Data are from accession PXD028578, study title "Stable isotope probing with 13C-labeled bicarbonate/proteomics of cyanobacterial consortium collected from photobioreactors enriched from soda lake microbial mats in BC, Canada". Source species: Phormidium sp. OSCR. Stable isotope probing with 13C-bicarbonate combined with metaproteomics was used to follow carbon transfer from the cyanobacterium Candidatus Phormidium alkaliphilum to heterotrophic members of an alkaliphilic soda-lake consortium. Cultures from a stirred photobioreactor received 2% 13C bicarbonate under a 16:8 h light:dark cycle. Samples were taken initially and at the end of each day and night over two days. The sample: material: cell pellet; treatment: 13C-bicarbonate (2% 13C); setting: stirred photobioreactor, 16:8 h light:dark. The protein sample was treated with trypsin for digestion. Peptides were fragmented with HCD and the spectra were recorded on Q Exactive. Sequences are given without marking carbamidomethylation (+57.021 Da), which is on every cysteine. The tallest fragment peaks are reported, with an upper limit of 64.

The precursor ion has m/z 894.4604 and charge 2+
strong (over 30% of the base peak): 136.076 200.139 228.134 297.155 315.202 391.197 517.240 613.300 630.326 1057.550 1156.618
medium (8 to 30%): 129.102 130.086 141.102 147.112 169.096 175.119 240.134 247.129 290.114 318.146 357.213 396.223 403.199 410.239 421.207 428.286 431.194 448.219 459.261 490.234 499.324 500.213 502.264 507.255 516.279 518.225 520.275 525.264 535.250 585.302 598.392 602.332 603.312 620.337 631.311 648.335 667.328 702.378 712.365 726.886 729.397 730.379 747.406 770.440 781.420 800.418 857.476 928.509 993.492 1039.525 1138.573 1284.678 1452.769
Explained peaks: 129.102 [y1-H2O] | 130.086 [y1-NH3] | 147.112 [y1] | 200.139 [y2-H2O] | 297.155 [int(PAQ)] | 315.202 [y3] | 318.146 [b3-H2O] | 396.223 [int(PAQV)] | 403.199 [int(SFPA)] | 428.286 [y4] | 499.324 [y5] | 520.275 [y11-H2O++] | 525.264 [int(PAQVE)] | 598.392 [y6] | 726.886 [y15++] | 770.440 [y8] | 800.418 [y16++] | 857.476 [y9] | 928.509 [y10] | 1057.550 [y11] | 1156.618 [y12] | 1284.678 [y13] | 1452.769 [y15]
Likeliest peptide: TSFPAQVEASGDVALPAK (near certain)
Elemental formula: C79H126N20O27
Precursor error: -2.2 ppm